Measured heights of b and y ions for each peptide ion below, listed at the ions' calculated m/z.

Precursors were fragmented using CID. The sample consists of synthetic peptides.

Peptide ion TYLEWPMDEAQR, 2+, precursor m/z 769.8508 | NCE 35
265.118[5] (b2)
303.178[1] (y2)
374.215[1] (y3)
375.166[1] (y6²⁺)
378.202[5] (b3)
423.692[1] (y7²⁺)
503.257[2] (y4)
507.245[13] (b4)
516.732[5] (y8²⁺)
581.253[1] (y9²⁺)
618.284[3] (y5)
637.795[14] (y10²⁺)
693.324[35] (b5)
719.327[1] (y11²⁺)
749.325[4] (y6)
790.377[1] (b6)
846.377[100] (y7)
921.417[2] (b7)
1032.457[39] (y8)
1036.444[2] (b8)
1161.499[13] (y9)
1165.487[2] (b9)
1236.524[1] (b10)
1274.583[6] (y10)
1364.583[1] (b11)
1437.647[1] (y11)

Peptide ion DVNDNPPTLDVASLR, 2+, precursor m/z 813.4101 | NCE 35
288.203[2] (y2)
329.146[3] (b3)
375.235[9] (y3)
387.229[1] (y7²⁺)
444.173[4] (b4)
446.272[9] (y4)
486.280[2] (y9²⁺)
534.806[19] (y10²⁺)
545.341[4] (y5)
558.215[24] (b5)
591.828[3] (y11²⁺)
649.341[1] (y12²⁺)
655.268[3] (b6)
660.367[16] (y6)
706.362[10] (y13²⁺)
752.321[2] (b7)
755.897[1] (y14²⁺)
773.452[5] (y7)
853.369[1] (b8)
874.499[2] (y8)
966.453[5] (b9)
971.552[16] (y9)
1068.605[100] (y10)
1081.480[2] (b10)
1180.548[3] (b11)
1182.648[11] (y11)
1251.585[4] (b12)
1297.675[4] (y12)
1338.617[1] (b13)
1411.718[1] (y13)
1451.701[3] (b14)

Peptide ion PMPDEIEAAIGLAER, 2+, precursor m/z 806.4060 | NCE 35
229.101[1] (b2)
304.162[2] (y2)
326.153[1] (b3)
365.216[1] (y7²⁺)
375.199[6] (y3)
441.180[2] (b4)
465.256[1] (y9²⁺)
488.283[6] (y4)
545.304[32] (y5)
570.223[3] (b5)
586.320[1] (y11²⁺)
658.388[17] (y6)
683.307[12] (b6)
692.359[100] (y13²⁺)
729.425[17] (y7)
757.880[10] (y14²⁺)
800.462[6] (y8)
812.349[1] (b7)
883.387[5] (b8)
929.505[29] (y9)
954.424[7] (b9)
1042.589[13] (y10)
1067.508[9] (b10)
1124.529[2] (b11)
1171.632[7] (y11)
1237.613[3] (b12)
1286.659[3] (y12)
1308.650[1] (b13)
1383.711[40] (y13)
1437.693[1] (b14)
1514.752[1] (y14)

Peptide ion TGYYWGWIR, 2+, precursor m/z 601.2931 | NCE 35
175.119[3] (y1)
288.203[15] (y2)
322.140[39] (b3)
359.195[5] (y5²⁺)
440.727[6] (y6²⁺)
474.282[12] (y3)
485.203[25] (b4)
522.259[46] (y7²⁺)
531.304[86] (y4)
550.769[5] (y8²⁺)
671.282[32] (b5)
717.383[100] (y5)
728.304[5] (b6)
880.446[85] (y6)
914.383[15] (b7)
1027.467[10] (b8)
1043.510[12] (y7)
1100.531[1] (y8)

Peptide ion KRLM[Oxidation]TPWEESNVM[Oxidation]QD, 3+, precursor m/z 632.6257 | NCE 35
262.103[11] (y2)
273.165[1] (b4²⁺)
285.203[1] (b2)
323.689[1] (b5²⁺)
372.215[1] (b6²⁺)
398.287[1] (b3)
409.139[9] (y3)
465.255[3] (b7²⁺)
508.207[3] (y4)
529.776[6] (b8²⁺)
594.298[8] (b9²⁺)
622.250[2] (y5)
637.814[1] (b10²⁺)
646.370[1] (b5)
694.835[13] (b11²⁺)
709.282[3] (y6)
743.423[2] (b6)
744.369[67] (b12²⁺)
817.887[100] (b13²⁺)
838.325[3] (y7)
881.916[25] (b14²⁺)
884.387[7] (y14²⁺)
929.503[1] (b7)
967.367[1] (y8)
1058.545[1] (b8)
1153.447[1] (y9)
1187.588[1] (b9)
1250.499[1] (y10)
1351.547[1] (y11)
1388.663[1] (b11)